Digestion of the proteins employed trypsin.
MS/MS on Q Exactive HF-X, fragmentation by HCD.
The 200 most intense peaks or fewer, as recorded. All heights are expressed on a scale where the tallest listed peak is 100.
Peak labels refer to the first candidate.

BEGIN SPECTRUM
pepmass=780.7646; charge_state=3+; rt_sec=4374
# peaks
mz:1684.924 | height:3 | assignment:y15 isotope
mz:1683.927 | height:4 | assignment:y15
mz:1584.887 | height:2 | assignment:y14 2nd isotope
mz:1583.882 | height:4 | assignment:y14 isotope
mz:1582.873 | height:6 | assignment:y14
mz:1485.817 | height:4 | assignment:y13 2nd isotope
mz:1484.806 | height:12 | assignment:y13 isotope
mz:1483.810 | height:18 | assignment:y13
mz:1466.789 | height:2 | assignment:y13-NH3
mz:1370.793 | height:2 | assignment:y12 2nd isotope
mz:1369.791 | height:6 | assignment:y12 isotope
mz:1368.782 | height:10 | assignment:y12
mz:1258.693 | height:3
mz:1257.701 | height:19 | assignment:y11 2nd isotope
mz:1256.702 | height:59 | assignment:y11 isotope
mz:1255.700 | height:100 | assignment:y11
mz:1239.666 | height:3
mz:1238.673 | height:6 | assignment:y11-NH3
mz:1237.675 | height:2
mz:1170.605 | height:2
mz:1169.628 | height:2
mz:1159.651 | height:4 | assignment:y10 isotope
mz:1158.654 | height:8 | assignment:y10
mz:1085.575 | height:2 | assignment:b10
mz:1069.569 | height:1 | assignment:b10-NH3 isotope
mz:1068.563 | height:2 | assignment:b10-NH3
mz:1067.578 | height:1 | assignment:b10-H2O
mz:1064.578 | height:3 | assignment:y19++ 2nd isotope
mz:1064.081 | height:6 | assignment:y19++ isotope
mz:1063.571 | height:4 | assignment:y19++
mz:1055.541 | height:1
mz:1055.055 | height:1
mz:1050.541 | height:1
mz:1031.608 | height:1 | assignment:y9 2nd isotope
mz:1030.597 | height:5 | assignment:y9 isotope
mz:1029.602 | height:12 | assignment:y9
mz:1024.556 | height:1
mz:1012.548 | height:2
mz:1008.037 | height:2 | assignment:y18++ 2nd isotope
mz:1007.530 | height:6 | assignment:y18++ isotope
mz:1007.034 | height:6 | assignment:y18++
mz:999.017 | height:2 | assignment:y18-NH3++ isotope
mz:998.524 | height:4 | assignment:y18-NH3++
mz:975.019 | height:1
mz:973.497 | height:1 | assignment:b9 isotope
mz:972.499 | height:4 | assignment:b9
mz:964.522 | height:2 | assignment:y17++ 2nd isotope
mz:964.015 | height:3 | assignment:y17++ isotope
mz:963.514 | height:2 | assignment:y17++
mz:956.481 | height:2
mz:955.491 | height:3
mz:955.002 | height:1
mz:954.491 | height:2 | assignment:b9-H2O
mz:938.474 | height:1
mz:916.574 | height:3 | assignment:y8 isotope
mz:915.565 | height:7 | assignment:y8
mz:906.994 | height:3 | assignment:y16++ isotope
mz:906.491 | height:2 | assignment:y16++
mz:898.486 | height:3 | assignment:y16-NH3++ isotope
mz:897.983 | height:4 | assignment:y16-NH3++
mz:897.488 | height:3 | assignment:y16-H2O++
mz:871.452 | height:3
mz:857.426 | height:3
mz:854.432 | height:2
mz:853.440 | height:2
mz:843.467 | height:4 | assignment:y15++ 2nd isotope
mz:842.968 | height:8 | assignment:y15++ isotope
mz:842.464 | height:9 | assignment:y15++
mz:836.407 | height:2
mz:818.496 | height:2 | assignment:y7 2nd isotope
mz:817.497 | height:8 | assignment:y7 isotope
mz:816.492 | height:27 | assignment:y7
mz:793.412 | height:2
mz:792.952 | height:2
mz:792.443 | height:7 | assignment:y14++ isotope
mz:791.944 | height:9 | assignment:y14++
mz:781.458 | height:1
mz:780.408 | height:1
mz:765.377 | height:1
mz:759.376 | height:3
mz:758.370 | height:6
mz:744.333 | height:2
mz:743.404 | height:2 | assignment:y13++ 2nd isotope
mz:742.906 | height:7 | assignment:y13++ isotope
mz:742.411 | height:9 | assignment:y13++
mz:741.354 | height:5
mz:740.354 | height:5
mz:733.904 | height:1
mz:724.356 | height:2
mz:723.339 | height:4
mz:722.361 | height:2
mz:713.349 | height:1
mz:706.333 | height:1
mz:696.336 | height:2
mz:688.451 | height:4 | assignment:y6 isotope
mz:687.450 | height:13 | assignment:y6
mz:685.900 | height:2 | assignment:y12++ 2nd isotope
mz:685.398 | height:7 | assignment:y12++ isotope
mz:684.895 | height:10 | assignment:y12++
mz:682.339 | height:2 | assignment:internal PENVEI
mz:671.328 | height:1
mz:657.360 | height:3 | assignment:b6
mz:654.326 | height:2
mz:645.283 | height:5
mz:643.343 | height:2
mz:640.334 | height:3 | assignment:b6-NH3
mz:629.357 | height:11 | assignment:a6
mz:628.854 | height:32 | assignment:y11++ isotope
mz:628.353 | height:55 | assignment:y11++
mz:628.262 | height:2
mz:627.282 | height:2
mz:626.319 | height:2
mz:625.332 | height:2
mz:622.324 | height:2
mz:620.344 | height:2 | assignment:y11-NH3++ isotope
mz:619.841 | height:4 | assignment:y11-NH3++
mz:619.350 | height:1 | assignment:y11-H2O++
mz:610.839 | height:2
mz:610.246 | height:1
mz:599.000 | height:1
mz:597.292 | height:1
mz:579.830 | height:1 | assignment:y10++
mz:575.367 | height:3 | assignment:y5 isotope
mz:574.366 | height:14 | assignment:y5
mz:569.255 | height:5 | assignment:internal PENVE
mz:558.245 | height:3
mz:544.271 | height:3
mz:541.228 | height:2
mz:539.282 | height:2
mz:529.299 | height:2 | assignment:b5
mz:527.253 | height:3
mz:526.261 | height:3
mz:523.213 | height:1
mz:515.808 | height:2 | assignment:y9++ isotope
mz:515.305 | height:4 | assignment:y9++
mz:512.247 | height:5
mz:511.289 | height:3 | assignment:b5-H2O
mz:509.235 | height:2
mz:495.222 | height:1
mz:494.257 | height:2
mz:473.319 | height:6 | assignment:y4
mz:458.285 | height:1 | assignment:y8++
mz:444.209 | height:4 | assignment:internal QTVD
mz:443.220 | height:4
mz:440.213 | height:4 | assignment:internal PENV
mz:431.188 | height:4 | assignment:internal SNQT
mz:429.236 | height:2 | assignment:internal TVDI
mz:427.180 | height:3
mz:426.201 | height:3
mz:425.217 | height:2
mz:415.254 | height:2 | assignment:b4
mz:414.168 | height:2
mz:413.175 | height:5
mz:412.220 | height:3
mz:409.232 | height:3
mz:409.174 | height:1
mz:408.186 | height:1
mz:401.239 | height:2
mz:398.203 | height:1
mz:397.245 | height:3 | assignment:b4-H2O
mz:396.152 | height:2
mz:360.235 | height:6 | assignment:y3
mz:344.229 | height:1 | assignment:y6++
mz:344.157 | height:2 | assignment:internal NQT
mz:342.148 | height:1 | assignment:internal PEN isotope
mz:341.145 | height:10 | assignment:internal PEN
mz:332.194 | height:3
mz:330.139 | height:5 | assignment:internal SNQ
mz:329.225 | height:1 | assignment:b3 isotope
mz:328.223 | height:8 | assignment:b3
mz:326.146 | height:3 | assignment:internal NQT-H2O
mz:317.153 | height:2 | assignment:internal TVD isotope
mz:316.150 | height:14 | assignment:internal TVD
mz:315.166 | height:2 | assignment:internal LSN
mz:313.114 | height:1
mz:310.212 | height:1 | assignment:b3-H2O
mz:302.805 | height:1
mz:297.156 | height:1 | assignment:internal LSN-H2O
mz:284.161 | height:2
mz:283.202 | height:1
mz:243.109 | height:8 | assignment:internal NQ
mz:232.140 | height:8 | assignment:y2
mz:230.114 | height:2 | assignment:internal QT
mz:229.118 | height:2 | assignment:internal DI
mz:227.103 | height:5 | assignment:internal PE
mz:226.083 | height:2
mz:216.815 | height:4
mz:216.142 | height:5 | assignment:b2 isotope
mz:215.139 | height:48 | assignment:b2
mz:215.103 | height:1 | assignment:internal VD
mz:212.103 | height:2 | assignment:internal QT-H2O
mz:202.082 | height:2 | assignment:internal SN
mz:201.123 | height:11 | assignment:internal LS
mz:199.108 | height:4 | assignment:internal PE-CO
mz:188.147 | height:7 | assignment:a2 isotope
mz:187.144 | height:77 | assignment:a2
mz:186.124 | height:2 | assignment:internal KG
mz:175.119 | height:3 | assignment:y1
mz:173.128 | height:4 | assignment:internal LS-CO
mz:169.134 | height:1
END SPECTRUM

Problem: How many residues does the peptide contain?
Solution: It contains 21 residues.

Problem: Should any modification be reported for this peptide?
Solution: No modification to report.

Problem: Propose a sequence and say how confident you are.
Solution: TILSNQTVDIPENVEITLKGR (99%)

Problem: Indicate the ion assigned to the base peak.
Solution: The peak at m/z 1255.700 is y11: the last 11 residues (PENVEITLKGR), charge 1+.

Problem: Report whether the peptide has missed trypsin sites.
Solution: Uncut after K19; total 1.

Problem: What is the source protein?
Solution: Large ribosomal subunit protein uL6 (Rpl9, P51410), residues 3 to 23; the same sequence is also encoded elsewhere (other genes: 1).

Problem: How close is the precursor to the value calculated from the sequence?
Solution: Error +1.0 ppm vs. calculated m/z 780.7638.